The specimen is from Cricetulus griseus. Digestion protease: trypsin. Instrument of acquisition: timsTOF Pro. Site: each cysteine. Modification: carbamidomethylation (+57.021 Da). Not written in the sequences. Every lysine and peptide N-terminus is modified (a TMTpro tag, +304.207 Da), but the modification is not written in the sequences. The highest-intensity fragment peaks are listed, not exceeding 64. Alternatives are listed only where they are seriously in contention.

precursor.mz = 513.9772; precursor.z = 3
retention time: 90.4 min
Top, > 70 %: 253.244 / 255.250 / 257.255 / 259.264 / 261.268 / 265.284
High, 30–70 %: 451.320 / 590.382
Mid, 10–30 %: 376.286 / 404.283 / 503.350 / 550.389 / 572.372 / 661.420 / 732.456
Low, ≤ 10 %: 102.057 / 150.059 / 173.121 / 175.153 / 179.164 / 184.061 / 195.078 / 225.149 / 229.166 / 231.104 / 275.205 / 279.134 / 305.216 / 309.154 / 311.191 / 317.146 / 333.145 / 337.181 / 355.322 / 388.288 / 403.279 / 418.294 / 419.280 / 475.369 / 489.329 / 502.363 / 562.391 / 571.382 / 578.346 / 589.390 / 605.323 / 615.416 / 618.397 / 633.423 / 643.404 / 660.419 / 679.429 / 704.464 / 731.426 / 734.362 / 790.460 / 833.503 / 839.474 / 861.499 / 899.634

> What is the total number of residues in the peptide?
Number of residues: 9.

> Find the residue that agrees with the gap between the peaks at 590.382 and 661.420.
The residue matching the gap of 71.038 is alanine (A), residue mass 71.037.

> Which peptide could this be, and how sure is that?
VVSAAEEVK
Probability: 0.99

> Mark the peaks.
305.216 = whole tag, 376.286 = a1, 404.283 = b1, 451.320 = y1, 503.350 = b2, 550.389 = y2, 562.391 = a3, 572.372 = b3-H2O, 590.382 = b3, 633.423 = a4, 643.404 = b4-H2O, 661.420 = b4, 679.429 = y3, 704.464 = a5, 732.456 = b5, 790.460 = y4-H2O, 833.503 = a6, 861.499 = b6

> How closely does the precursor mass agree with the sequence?
From the calculated m/z, 513.9794, an error of -4.4 ppm follows.

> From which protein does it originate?
Transport and Golgi organization protein 1 homolog (Mia3, A0A9J7JJW1), residues 1587 to 1595; the same sequence is also encoded elsewhere (other genes: 2).